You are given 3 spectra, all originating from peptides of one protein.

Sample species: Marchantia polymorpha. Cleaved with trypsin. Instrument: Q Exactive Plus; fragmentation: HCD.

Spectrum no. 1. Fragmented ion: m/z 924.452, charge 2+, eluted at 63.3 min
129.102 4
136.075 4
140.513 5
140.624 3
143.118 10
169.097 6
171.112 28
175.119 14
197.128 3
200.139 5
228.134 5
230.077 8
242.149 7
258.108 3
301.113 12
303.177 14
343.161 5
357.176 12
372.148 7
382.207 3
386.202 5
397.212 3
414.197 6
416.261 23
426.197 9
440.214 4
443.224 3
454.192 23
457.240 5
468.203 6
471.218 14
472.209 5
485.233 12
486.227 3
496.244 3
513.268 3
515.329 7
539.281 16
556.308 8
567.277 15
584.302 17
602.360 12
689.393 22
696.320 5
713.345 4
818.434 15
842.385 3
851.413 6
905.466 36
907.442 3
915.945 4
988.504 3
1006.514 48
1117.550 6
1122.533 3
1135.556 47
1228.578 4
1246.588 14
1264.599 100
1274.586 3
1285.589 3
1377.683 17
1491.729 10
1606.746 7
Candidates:
#1 VAADNIEETSESSVLQR | 0.99
Peak labels:
175.119 → y1
303.177 → y2
416.261 → y3
515.329 → y4
602.360 → y5
689.393 → y6
818.434 → y7
905.466 → y8
1006.514 → y9
1135.556 → y10
1264.599 → y11
1377.683 → y12
1491.729 → y13
1606.746 → y14
171.112 → b2
242.149 → b3
357.176 → b4
471.218 → b5
584.302 → b6
713.345 → b7
842.385 → b8
988.504 → y9-H2O
1117.550 → y10-H2O
1246.588 → y11-H2O
454.192 → b5-NH3
567.277 → b6-NH3
696.320 → b7-NH3
143.118 → a2
443.224 → a5
556.308 → a6
915.945 → prec-NH3++
200.139 → NI-CO internal
228.134 → NI internal
230.077 → DN internal
258.108 → AAD internal
301.113 → ADN internal
343.161 → DNI internal
372.148 → AADN internal
414.197 → ADNI internal

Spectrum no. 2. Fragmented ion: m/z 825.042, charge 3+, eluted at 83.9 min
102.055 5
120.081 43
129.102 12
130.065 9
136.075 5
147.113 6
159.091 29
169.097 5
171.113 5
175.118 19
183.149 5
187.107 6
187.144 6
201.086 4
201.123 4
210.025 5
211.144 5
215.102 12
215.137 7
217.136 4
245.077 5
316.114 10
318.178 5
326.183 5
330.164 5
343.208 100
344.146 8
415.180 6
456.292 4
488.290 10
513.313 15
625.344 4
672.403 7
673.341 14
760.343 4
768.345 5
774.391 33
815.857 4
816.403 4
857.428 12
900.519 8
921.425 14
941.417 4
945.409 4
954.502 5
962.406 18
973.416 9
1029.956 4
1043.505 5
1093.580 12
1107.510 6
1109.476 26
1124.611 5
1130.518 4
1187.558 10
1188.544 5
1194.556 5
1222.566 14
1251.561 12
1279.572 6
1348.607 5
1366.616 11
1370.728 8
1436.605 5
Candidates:
#1 KPEEFESDFIGSWM(+15.99)TC(+57.02)GIPAR | 0.99
Peak labels:
175.118 → y1
343.208 → y3
456.292 → y4
513.313 → y5
673.341 → y6
774.391 → y7
921.425 → y8
1107.510 → y9
1251.561 → y11
760.343 → b6
962.406 → b8
1109.476 → b9
1222.566 → b10
1279.572 → b11
1366.616 → b12
326.183 → y3-NH3
857.428 → y8-CH4SO
1043.505 → y9-CH4SO
1187.558 → y11-CH4SO
169.097 → b3-H2O++
1348.607 → b12-H2O
768.345 → b13-NH3++
171.113 → IG internal
183.149 → IP-CO internal
211.144 → IP internal
318.178 → FIG internal
102.055 → immonium E
120.081 → immonium F
159.091 → immonium W

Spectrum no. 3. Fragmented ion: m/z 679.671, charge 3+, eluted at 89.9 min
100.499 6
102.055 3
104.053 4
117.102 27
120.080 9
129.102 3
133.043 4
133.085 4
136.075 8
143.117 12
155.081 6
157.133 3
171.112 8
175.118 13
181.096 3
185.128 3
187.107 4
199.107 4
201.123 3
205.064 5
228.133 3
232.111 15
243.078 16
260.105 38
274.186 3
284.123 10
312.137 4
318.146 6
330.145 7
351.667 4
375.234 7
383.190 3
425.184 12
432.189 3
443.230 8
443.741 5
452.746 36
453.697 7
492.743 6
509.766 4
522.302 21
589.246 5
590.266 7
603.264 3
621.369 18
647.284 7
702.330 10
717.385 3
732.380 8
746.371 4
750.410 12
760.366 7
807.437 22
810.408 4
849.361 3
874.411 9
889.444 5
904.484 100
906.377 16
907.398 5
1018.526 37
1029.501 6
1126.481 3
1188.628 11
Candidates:
#1 VC(+57.02)PTMLM(+15.99)GLNPGEVFTVR | 0.99
Peak labels:
175.118 → y1
274.186 → y2
375.234 → y3
522.302 → y4
621.369 → y5
750.410 → y6
807.437 → y7
904.484 → y8
452.746 → y8++
1018.526 → y9
509.766 → y9++
1188.628 → y11
889.444 → y16++
260.105 → b2
589.246 → b5
702.330 → b6
849.361 → b7
906.377 → b8
443.741 → y8-H2O++
232.111 → a2
143.117 → GL-CO internal
155.081 → PG internal
171.112 → GL internal
181.096 → PT-H2O internal
199.107 → PT internal
201.123 → TV internal
205.064 → M(+15.99)G internal
228.133 → LN internal
284.123 → PGE internal
312.137 → PTM-H2O internal
318.146 → LM(+15.99)G internal
330.145 → PTM internal
383.190 → PGEV internal
432.189 → M(+15.99)GLN internal
443.230 → PTML internal
590.266 → PTMLM(+15.99) internal
647.284 → PTMLM(+15.99)G internal
102.055 → immonium E
104.053 → immonium M
120.080 → immonium F
133.043 → immonium C(cam)

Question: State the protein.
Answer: carbonic anhydrase (AXG93_1865s1160, A0A176WG83).

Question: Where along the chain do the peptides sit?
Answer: VAADNIEETSESSVLQR (132-148), VCPTMLMGLNPGEVFTVR (189-206), KPEEFESDFIGSWMTCGIPAR (259-279).

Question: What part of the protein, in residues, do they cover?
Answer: 56 out of 354 residues (16%).